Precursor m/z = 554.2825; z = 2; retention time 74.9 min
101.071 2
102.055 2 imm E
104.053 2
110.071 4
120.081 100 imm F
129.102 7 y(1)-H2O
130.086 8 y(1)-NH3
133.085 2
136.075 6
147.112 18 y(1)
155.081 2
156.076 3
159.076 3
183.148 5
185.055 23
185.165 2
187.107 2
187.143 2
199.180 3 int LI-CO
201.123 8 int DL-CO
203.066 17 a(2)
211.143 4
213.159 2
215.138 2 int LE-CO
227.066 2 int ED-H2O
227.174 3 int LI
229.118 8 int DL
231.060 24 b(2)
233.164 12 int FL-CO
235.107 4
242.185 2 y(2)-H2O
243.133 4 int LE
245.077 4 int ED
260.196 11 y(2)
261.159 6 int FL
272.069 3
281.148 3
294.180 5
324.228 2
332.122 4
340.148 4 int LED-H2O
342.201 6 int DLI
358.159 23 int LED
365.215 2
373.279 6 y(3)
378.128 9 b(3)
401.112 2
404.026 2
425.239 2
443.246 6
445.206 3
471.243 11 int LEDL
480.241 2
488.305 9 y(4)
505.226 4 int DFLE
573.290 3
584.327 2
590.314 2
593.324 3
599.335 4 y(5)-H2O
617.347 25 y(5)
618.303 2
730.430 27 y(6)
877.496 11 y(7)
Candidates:
#1 DDFLEDLIK - 99%
Elemental formula: C50H78N10O18
Theoretical neutral mass: 1106.5496 Da
Intensity explained: 76%
Bond coverage: 7 of 8
From protein: Dual serine/threonine and tyrosine protein kinase (LOC116307807, A0A6P8J227)
Residues: 525-533
Order not fixed by the main ion series: none

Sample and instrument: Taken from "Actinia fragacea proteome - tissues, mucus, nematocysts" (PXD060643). The origin of the sample is Actinia fragacea. Sample details: extract: SDT buffer protein extract, trypsin digest. Digestion of the proteins employed trypsin. What were the spectra measured on? Q Exactive HF.